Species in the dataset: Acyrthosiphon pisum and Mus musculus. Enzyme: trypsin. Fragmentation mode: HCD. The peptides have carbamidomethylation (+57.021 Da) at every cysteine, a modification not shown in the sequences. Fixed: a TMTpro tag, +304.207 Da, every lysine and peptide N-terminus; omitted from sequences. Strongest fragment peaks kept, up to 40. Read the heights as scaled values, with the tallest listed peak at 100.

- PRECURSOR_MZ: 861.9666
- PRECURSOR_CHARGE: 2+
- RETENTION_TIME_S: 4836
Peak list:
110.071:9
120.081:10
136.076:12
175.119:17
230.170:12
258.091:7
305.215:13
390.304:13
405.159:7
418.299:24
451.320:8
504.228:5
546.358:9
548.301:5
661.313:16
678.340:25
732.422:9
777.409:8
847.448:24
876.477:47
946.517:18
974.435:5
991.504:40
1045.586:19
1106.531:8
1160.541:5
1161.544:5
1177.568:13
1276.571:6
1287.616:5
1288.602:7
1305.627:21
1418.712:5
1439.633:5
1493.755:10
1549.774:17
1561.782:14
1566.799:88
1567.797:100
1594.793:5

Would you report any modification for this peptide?
No, there is none to report.

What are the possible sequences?
1. IQADDVVPCFVR (near certain)

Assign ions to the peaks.
175.119 y1 +R, 678.340 y5, 777.409 y6 +V, 876.477 y7 +V, 991.504 y8 +D, 1106.531 y9 +D, 1177.568 y10 +A, 1305.627 y11 +Q, 418.299 b1 +I, 546.358 b2 +Q, 732.422 b4 +AD, 847.448 b5 +D, 946.517 b6 +V, 1045.586 b7 +V, 661.313 y5-NH3, 1160.541 y10-NH3, 1287.616 y11-H2O, 1288.602 y11-NH3, 390.304 a1, 258.091 PC internal, 405.159 PCF internal, 504.228 VPCF internal, 120.081 imm F, 305.215 cleaved tag, 1161.544 y10-NH3+i

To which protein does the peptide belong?
Nitric oxide synthase 1 (Nos1, Q9Z0J4, Mus musculus), residues 1218 to 1229.